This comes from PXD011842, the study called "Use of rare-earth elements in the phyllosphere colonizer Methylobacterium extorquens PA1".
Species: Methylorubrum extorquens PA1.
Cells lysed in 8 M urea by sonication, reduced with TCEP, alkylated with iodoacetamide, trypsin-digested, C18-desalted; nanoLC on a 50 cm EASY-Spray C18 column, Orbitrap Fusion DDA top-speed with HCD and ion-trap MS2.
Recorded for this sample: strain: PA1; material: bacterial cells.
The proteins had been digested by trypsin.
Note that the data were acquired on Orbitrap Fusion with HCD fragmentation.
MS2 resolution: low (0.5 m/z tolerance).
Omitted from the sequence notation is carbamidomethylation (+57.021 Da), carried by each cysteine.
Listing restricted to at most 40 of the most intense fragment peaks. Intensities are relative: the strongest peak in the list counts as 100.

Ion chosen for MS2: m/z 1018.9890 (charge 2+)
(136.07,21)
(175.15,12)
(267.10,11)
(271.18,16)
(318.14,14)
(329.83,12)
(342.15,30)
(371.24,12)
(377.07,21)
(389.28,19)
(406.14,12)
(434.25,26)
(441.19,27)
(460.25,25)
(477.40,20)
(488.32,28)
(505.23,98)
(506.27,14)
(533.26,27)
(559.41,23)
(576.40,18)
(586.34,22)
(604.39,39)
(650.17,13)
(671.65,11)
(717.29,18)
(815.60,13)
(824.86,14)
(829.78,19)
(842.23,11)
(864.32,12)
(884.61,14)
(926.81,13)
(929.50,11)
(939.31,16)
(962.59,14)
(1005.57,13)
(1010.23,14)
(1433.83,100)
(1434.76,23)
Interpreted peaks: 175.15 y1+; 1433.83 y13+; 717.29 y13++; 377.07 b4+; 434.25 b5+; 505.23 b6+; 604.39 b7+; 586.34 b7-H2O+; 406.14 a5+; 477.40 a6+; 576.40 a7+; 1010.23 precursor-H2O++; 136.07 imm. Y; 506.27 b6+ isotope; 1434.76 y13+ isotope
Call: AAYAGAVPTDYGAYGYTAVR (prob. 90%)
Formula: C93H133N23O29; Calculated monoisotopic mass: 2035.9640 Da; Mass error: -0.2 ppm; Explained intensity: 52%; Protein: ABC transporter substrate-binding protein (KEC54_07240, A0A2N9AVN4); Location: 309-328; Organism: Methylorubrum extorquens; Observed mass: 2035.963 Da